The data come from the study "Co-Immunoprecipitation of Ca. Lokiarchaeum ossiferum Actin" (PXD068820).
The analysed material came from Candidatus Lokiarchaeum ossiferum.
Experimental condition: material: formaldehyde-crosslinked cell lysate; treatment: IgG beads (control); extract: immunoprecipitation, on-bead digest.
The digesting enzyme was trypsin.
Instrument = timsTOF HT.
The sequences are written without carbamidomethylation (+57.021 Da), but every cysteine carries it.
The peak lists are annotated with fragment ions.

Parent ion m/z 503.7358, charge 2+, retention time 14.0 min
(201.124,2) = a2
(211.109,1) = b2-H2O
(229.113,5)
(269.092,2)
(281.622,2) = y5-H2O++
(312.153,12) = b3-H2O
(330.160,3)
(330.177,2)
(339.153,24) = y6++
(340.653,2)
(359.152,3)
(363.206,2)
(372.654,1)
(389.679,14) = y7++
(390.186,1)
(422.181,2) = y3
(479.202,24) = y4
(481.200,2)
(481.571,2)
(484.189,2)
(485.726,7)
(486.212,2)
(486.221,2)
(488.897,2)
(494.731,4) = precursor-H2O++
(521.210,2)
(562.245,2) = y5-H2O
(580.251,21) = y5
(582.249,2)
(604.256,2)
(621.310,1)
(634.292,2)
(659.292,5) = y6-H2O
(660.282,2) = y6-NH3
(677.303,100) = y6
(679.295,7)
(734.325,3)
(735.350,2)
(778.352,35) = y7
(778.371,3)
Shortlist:
- EVTPTGSCR, 99%
PTMs: only the fixed ones; Formula: C39H67N13O16S; Calculated monoisotopic mass: 1005.4549 Da; Precursor error: +2.1 ppm; Share of listed intensity explained: 80%; Bond coverage: 5 of 8; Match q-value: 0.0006; Source protein: NAD(P)H-quinone oxidoreductase subunit I, chloroplastic (NEF87_001209, A0ABY6HR14); Species: Candidatus Lokiarchaeum; Precursor neutral mass: 1005.457 Da